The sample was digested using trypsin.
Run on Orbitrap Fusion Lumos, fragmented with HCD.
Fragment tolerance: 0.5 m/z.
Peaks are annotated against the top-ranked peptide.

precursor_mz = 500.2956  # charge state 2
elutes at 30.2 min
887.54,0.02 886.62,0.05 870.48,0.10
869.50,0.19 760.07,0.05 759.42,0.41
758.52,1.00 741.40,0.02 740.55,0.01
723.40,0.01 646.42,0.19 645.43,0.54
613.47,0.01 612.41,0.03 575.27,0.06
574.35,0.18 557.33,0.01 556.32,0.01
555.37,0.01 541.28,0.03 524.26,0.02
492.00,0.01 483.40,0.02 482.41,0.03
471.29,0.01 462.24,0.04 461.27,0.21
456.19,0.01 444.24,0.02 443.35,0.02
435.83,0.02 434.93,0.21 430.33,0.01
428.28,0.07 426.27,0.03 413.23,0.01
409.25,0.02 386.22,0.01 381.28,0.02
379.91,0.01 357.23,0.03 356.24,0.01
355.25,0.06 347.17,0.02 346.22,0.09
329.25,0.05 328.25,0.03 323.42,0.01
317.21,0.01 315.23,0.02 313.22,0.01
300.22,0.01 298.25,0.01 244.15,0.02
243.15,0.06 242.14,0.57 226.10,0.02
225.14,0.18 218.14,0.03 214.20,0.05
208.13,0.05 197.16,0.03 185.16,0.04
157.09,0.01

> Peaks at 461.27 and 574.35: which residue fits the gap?
They sit 113.08 apart, and that matches leucine or isoleucine (L/I) (residue mass 113.08).

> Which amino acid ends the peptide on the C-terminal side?
Lysine, K.

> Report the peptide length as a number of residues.
It contains 9 residues.

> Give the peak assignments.
y2	218.14
y3	346.22
y4	461.27
y5	574.35
y6	645.43
y7	758.52
y8	886.62
b2	242.14
b3	355.25
b4	426.27
y3-H2O	328.25
y3-NH3	329.25
y4-NH3	444.24
y7-NH3	741.40
y8-NH3	869.50
y8-H2O^2	434.93
b2-NH3	225.14
b4-NH3	409.25
a2	214.20
b3 isotope	356.24
y4 isotope	462.24
y5 isotope	575.27
y6 isotope	646.42
y7 isotope	759.42
y8-NH3 isotope	870.48
y8 isotope	887.54

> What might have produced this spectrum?
  LQIAIDQAK (confidence 99%)

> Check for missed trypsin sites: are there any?
No.

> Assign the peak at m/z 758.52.
m/z 758.52 is identified as y7, representing the last 7 residues (IAIDQAK), charge 1+.

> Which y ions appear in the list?
y2, y3, y4, y5, y6, y7 and y8.

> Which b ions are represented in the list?
b2, b3 and b4.